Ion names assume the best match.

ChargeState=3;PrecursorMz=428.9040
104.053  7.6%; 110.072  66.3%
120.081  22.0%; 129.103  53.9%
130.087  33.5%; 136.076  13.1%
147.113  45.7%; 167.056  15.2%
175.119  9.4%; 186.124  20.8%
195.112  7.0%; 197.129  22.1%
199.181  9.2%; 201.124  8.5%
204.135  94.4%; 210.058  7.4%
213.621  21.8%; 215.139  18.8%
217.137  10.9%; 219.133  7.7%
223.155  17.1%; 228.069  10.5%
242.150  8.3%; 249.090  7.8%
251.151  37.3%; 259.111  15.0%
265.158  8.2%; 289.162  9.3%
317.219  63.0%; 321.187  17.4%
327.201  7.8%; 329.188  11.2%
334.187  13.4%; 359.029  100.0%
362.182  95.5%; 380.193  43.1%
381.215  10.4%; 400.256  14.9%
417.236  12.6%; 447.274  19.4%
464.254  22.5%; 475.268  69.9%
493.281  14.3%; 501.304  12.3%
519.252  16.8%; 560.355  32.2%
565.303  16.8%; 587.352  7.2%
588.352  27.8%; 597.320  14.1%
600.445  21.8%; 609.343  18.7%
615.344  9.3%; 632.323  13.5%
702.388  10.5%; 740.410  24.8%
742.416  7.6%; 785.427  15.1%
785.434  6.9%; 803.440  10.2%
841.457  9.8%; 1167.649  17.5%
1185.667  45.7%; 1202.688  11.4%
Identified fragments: M immonium (104.053) | H immonium (110.072) | y1-H2O (129.103) | y1-NH3 (130.087) | y1 (147.113) | y2-H2O (186.124) | y2 (204.135) | a2 (215.139) | int LH-CO (223.155) | int TM[+15.9949] (249.090) | int LH (251.151) | y3 (317.219) | b3-H2O (362.182) | b3 (380.193) | y4-CH4SO (400.256) | y4 (464.254) | b4-H2O (475.268) | b4 (493.281) | y5-CH4SO (501.304) | y5 (565.303) | b5-H2O (588.352) | y6-CH4SO (615.344) | b6-H2O (702.388) | b7-H2O (803.440)
Best hit: ELHLLNTM[+15.9949]LGK - 0.99
Modifications: oxidation on M8
Intensity explained: 55%
Bonds covered: 7 of 10
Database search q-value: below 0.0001
Protein: Catabolite control protein A (ccpA, P25144)
Protein's organism: Bacillus subtilis
Precursor neutral mass: 1283.690 Da
Stretches of unproven order: E1-H3, L5-N6

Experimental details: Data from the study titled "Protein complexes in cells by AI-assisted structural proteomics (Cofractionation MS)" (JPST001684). The sample analysed here came from Bacillus subtilis subsp. subtilis str. 168. The sample: strain: 168. Protease: trypsin. Data acquired on Q Exactive.